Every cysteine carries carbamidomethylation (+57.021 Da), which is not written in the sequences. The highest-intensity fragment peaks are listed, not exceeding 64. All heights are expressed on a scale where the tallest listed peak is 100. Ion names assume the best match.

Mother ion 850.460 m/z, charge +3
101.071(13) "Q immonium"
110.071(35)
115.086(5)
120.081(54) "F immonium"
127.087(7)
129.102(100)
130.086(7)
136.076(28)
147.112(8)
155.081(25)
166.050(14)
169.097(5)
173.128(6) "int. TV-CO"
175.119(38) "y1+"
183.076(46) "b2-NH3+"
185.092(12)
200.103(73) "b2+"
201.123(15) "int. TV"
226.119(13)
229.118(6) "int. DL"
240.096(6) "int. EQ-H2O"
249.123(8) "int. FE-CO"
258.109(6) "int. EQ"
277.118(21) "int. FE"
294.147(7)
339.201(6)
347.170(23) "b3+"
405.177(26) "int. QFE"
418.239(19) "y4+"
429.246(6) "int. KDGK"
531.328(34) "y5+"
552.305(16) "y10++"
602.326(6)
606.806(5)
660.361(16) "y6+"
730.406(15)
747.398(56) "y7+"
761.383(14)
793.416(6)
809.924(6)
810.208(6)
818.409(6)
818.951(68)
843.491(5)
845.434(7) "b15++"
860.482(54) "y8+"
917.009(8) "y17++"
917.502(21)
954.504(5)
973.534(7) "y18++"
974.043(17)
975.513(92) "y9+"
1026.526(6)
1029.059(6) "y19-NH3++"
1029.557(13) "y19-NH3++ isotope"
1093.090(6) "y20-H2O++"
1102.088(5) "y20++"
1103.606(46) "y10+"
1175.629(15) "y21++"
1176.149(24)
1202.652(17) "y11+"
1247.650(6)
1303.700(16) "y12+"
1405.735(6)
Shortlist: {"AQFEQLKDGKTTVKDLSELGSVR": 0.99}
Formula: C110H185N31O38
Calculated mass: 2548.3497 Da
Share of listed intensity explained: 61%
Protein match: Plectin (PLEC, Q15149)
Taxon: Homo sapiens
Neutral mass: 2548.358 Da

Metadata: organism=Homo sapiens. The sample: material: primary fibroblasts; treatment: untreated control; extract: nuclear protein fraction; method: LC-MS/MS Q Exactive, data-dependent, label-free. The enzyme used for digestion was trypsin. MS/MS fragmentation: HCD.